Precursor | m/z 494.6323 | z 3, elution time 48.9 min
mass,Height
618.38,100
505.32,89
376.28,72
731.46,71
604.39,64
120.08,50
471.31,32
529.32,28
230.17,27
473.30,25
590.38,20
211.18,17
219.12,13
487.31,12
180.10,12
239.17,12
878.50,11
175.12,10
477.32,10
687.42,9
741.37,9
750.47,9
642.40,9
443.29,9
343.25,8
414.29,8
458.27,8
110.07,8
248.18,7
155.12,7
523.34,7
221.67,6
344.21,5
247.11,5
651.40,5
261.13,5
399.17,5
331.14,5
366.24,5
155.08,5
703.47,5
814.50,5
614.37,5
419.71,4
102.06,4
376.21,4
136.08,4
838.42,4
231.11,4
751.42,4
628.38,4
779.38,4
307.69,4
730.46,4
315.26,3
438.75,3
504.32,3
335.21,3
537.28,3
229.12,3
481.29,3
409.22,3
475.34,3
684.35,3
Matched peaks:
- 102.06: imm(E)
- 120.08: imm(F)
- 219.12: int. M(ox)V-CO
- 229.12: int. VE
- 230.17: intact tag
- 247.11: int. M(ox)V
- 261.13: int. LM(ox)
- 315.26: a1
- 343.25: b1
- 344.21: y4-CH4SO++
- 376.21: y4++
- 376.28: y1
- 414.29: b2
- 471.31: b3
- 473.30: p-CH4SO+++
- 487.31: y2-H2O
- 505.32: y2
- 590.38: a4
- 604.39: y3
- 618.38: b4
- 687.42: y4-CH4SO
- 703.47: a5
- 731.46: b5
- 751.42: y4
- 814.50: b6-CH4SO
- 878.50: b6
Interpretation: (tmt)-LAGFLM(ox)VEK(tmt)
Confidence: almost certain, 99%
Chemical formula: C63[13C]8H118N12[15N]2O17S
Calculated mass: 1480.8729 Da
Intensity explained: 72%
Backbone bonds with an ion: 8 of 8
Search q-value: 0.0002
Protein: Flavodoxin family protein (E8L03_04890, A0ABX6NCJ3)
Species: Oceanidesulfovibrio marinus
Observed mass: 1480.875 Da
Order taken from the database: none

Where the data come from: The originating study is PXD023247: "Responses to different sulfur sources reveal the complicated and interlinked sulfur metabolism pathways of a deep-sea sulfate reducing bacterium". organism=Oceanidesulfovibrio marinus. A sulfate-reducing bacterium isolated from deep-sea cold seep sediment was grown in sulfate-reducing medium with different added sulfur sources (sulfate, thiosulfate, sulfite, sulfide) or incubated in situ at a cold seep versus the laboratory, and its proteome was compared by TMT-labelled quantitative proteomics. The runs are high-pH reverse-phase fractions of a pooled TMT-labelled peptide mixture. Conditions of this sample: run type: fraction series; strain: CS1; material: cells. Proteins were subjected to digestion with trypsin. Fragmentation was carried out by HCD, with Q Exactive Plus as the instrument.